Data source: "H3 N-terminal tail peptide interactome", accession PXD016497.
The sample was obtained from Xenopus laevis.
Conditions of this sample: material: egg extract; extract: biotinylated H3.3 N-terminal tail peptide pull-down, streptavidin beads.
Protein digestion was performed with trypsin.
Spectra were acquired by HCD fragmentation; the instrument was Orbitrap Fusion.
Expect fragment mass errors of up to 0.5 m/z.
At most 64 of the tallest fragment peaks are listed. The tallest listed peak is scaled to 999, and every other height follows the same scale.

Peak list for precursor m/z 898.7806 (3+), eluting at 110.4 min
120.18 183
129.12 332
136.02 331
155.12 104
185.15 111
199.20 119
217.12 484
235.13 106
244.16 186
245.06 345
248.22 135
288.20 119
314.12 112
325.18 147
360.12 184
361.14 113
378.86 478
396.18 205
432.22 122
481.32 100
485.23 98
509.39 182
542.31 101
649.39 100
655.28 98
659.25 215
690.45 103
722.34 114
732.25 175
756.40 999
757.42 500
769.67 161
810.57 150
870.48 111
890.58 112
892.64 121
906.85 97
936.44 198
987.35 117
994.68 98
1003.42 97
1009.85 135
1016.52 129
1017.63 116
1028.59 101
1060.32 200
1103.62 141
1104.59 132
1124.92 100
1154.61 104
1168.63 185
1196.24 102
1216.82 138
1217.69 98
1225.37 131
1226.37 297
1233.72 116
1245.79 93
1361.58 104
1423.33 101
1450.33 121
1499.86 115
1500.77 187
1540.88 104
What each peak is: {"120.18": "imm F", "129.12": "y1-H2O", "217.12": "a2", "245.06": "b2", "248.22": "y2", "360.12": "b3", "378.86": "y8^2+", "432.22": "y4", "649.39": "y13-H2O^2+", "659.25": "y7 or b6-H2O", "690.45": "b12^2+", "756.40": "y8", "757.42": "y8 M+1", "892.64": "y17^2+", "936.44": "y18^2+", "1016.52": "y10", "1060.32": "y20^2+", "1103.62": "y11", "1124.92": "y21^2+", "1216.82": "y12 or y23-H2O^2+", "1499.86": "y15"}
Top candidate: DEDSETFSFHPSVISFLPGGLAITK (almost certain)
PTMs: none | Elemental formula: C123H184N28O40 | Theoretical neutral mass: 2693.3225 Da | Precursor mass error: -0.9 ppm | Matched intensity: 48% | Backbone bonds with an ion: 13 of 24 | Observed mass: 2693.320 Da